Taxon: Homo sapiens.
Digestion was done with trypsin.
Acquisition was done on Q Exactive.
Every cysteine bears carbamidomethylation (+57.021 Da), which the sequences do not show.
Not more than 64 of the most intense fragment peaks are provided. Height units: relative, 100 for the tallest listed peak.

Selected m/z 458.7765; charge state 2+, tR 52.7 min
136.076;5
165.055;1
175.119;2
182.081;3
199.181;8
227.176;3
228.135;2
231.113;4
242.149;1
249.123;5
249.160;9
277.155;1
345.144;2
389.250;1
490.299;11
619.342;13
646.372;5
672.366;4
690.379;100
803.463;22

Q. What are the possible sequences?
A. LLAQ[Deamidated]TTLR
Confidence in the match: 0.99
Could also be: none

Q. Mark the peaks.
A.
* 175.119 = y1
* 199.181 = a2
* 227.176 = b2
* 389.250 = y3
* 490.299 = y4
* 619.342 = y5
* 672.366 = y6-H2O
* 690.379 = y6
* 803.463 = y7